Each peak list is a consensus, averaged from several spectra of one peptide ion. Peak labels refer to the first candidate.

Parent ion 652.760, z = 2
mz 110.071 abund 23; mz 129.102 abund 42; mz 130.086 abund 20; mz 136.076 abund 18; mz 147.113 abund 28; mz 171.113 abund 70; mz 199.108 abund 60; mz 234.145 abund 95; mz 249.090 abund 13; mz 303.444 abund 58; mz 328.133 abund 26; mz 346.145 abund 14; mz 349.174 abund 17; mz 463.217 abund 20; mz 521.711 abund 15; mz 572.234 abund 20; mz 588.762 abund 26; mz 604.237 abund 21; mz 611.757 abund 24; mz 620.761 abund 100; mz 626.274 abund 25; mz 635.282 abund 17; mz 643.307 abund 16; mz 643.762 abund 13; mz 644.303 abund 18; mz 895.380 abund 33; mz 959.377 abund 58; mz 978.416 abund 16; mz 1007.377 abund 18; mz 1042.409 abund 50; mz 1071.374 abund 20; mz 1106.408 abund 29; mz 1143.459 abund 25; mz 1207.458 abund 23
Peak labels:
y1 147.113
y2 234.145
y3 349.174
y4 463.217
y5 626.274
y8 959.377
y9 1106.408
y10 1207.458
y10 2+ 604.237
b2 199.108
b3 346.145
b9 1071.374
y1-H2O 129.102
y1-NH3 130.086
y8-CH4SO 895.380
y9-CH4SO 1042.409
y10-CH4SO 1143.459
y10-CH4SO 2+ 572.234
b3-H2O 328.133
b9-CH4SO 1007.377
a2 171.113
p-CH4SO 2+ 620.761
p-H2O 2+ 643.762
internal TM[Oxidation] 249.090
Imm-Y 136.076
Candidate peptides:
#1 PTM[Oxidation]GEM[Oxidation]YNDSK: very high, 99%
PTMs: oxidation on M3 and oxidation on M6; Chemical formula: C52H81N13O22S2; Share of listed intensity explained: 80%

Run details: Biological source: Escherichia coli. Fragmentation type: HCD.